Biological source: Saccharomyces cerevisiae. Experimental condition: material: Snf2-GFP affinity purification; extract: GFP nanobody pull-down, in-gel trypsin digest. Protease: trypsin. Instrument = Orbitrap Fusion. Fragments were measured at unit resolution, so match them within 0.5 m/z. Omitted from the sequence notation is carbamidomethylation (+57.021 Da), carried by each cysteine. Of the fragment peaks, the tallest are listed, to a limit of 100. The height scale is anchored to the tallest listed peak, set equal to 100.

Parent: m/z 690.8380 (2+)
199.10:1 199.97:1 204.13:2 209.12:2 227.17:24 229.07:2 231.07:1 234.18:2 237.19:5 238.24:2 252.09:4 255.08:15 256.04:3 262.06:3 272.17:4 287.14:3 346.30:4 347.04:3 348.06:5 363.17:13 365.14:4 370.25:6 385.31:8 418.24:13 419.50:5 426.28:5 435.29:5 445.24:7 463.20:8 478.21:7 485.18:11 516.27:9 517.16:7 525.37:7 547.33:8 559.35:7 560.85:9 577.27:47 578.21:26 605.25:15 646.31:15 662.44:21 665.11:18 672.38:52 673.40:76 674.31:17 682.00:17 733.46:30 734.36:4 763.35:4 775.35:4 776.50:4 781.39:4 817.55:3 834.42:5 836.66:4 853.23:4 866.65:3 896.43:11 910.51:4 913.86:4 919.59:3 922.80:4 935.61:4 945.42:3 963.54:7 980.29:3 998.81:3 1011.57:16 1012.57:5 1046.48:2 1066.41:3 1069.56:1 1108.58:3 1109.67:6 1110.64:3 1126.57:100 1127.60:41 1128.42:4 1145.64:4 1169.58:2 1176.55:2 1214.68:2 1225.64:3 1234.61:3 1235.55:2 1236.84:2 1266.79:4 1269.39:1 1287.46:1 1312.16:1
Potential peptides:
- (+42.01)-IVDDYWESLAK, 60%
Observed mass: 1379.661 Da
Fragment matches:
a2	227.17
b2-H2O	237.19
b2	255.08
b3	370.25
y4	418.24
b4	485.18
y5	547.33
precursor-H2O++	682.00
y6	733.46
y6 isotope	734.36
b6	834.42
y7	896.43
b7-H2O	945.42
b7	963.54
y8	1011.57
y8 isotope	1012.57
y9-H2O	1108.58
y9	1126.57
y9 isotope	1127.60
b9-H2O	1145.64
y10	1225.64
b10	1234.61
b10 isotope	1235.55